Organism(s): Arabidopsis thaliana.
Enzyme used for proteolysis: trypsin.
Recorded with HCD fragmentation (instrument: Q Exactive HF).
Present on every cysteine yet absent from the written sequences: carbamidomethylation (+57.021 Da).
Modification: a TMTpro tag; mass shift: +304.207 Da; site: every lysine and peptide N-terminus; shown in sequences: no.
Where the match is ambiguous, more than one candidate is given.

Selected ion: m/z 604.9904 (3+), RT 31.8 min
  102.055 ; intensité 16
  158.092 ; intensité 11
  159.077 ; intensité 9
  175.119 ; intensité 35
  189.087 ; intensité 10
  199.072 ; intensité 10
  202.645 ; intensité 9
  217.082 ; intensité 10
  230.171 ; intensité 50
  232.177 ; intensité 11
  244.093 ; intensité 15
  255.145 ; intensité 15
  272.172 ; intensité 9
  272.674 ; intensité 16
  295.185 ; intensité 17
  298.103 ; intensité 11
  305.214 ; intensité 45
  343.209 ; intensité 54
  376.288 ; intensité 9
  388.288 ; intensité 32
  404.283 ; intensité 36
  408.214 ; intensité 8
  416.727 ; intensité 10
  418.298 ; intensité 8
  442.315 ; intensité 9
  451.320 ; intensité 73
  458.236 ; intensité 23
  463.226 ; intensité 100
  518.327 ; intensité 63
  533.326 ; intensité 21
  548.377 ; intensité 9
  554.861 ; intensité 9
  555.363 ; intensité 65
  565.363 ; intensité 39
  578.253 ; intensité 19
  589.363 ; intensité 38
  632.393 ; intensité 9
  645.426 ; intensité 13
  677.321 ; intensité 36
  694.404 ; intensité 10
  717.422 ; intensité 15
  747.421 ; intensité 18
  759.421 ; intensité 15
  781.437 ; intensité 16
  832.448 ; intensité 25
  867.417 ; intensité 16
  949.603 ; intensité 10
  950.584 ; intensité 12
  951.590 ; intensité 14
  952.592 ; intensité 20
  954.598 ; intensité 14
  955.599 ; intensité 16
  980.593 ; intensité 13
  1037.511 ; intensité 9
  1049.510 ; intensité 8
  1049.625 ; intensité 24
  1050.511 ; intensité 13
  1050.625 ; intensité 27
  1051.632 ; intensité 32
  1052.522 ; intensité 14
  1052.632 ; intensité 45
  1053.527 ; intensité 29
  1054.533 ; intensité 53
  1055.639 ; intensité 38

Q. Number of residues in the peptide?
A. Its length is 11 residues.

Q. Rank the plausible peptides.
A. VNAQDAESENK, 0.99

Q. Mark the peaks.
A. 102.055 imm E | 305.214 cleaved tag | 376.288 a1 | 404.283 b1 | 451.320 y1 | 518.327 b2 | 565.363 y2 | 589.363 b3 | 694.404 y3 | 717.422 b4 | 781.437 y4 | 832.448 b5

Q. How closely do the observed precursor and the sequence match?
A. Calculation gives m/z 604.9910, hence an error of -0.9 ppm.

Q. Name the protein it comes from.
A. Protein REDUCED CHLOROPLAST COVERAGE 2 (REC2, F4JKH6), residues 1414 to 1424; it is shared, with other genes numbering 4.

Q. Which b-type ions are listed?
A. b1, b2, b3, b4 and b5.

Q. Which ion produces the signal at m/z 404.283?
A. The peak at m/z 404.283 belongs to b1, i.e. the first residue (V), charge 1+.